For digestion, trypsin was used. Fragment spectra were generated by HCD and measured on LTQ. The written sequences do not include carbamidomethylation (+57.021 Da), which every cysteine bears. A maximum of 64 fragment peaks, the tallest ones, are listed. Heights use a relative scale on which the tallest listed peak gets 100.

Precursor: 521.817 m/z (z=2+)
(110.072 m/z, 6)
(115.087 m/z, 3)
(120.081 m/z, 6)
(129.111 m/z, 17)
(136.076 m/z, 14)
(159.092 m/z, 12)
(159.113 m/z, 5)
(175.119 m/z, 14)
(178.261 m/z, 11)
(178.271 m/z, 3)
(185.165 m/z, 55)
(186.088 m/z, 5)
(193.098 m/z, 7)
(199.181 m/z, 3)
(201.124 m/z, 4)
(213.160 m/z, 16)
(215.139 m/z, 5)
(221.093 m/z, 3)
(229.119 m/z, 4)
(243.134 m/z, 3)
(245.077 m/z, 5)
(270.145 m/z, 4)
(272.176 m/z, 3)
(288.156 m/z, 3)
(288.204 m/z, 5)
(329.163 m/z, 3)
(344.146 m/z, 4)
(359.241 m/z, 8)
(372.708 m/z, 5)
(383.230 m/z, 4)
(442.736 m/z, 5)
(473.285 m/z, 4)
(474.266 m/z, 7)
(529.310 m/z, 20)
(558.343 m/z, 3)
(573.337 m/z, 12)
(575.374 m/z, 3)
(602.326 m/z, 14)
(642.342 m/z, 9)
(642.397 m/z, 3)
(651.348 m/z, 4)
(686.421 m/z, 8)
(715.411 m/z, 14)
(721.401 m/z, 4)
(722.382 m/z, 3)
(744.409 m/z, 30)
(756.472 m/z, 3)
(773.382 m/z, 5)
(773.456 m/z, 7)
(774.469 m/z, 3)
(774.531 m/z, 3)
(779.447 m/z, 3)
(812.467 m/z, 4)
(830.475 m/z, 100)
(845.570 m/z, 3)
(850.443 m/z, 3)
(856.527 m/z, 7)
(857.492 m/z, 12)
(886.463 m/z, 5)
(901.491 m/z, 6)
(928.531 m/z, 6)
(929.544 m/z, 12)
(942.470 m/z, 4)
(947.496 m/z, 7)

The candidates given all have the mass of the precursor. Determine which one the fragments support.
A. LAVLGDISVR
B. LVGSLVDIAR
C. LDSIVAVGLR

B
Matched fragment ions of the b and y series: 2 for A, 9 for B and 4 for C.

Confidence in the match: firm, 99%
Interpreted peaks: 175.12: y1+, 185.17: a2+, 201.12: internal-SL, 213.16: b2+, 229.12: internal-DI, 359.24: y3+, 474.27: y4+, 573.34: y5+, 686.42: y6+, 773.46: y7+, 812.47: y8-H2O+, 830.48: y8+, 929.54: y9+